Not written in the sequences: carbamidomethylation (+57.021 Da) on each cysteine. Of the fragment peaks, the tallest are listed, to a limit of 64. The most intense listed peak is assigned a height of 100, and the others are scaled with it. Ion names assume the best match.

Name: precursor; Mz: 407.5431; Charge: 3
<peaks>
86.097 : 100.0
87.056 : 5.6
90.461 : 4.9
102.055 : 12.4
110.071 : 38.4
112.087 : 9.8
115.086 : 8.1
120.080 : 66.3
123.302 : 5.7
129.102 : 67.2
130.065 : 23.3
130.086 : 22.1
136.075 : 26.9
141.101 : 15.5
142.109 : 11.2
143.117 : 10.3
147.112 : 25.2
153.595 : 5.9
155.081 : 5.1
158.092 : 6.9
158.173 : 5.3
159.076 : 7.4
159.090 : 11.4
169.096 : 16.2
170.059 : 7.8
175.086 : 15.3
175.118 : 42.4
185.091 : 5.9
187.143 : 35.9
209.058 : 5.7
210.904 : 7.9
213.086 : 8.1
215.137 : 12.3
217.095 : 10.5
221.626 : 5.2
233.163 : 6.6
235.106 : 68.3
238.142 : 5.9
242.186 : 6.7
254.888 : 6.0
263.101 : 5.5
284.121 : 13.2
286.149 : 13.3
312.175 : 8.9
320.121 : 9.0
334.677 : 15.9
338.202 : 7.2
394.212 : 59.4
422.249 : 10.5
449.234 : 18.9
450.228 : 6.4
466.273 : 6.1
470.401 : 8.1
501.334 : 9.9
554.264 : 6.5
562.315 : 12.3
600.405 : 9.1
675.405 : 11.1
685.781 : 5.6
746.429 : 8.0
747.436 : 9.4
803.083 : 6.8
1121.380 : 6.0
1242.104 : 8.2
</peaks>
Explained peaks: 86.097 is Imm-L/I, 110.071 is Imm-H, 112.087 is Imm-R-NH3, 120.080 is Imm-F, 158.092 is y1-NH3, 175.118 is y1, 235.106 is a2, 263.101 is b2, 284.121 is internal DPA, 312.175 is y2, 338.202 is y5++, 422.249 is y7++, 449.234 is y3, 562.315 is y4, 675.405 is y5, 746.429 is y6
Candidates, best first:
1) DFDPALLHHR (secure, 99%)
Mods: none
Formula: C55H81N17O15
Matched intensity: 41%
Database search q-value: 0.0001
Precursor neutral mass: 1219.607 Da

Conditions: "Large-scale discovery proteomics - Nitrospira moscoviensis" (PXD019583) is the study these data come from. Taxon: Nitrospira moscoviensis. Sample conditions: run type: fraction series; strain: M-1; genome: NZ_CP011801.1; material: cells; medium: NOB mineral salts medium with nitrite; setting: membrane bioreactor, steady state; extract: soluble protein fraction, high pH reversed-phase fractionated; fraction: high pH fraction 4. The protease here was trypsin. MS/MS acquired on Q Exactive.